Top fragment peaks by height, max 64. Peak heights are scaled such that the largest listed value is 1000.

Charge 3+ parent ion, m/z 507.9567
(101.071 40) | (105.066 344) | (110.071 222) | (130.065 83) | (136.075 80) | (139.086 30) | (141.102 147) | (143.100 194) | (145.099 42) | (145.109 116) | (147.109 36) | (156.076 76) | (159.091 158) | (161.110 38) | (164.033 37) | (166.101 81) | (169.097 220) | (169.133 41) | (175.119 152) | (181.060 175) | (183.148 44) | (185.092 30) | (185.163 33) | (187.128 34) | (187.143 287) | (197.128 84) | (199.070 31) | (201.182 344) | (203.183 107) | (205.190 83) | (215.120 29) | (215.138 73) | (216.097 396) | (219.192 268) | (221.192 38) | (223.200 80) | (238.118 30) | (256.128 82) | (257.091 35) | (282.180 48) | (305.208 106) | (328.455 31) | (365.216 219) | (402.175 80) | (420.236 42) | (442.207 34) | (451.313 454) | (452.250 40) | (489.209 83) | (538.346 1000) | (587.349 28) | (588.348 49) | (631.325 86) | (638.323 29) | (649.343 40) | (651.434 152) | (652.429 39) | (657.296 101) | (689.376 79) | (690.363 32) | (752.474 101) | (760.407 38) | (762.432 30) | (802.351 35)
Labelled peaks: y1+ = 451.31; y2+ = 538.35; y3+ = 651.43; y4+ = 752.47; b2+ = 216.10; b3+ = 402.18; b4+ = 489.21; b6+ = 657.30; b2-NH3+ = 199.07; internal-SPA-H2O = 238.12; internal-SPA = 256.13; internal-PAL = 282.18; internal-WSPA = 442.21; Q immonium = 101.07; W immonium = 159.09
Candidate sequences: {"SQWSPALTISK[iTRAQ8plex]": "99%"}
Modified residues: an iTRAQ 8-plex tag on K11 | Molecular formula: C62[13C]7H112N17[15N]O20 | Precursor mass error: -1.5 ppm | Explained intensity: 38%

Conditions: Proteolytic enzyme: trypsin. Instrument = Q Exactive.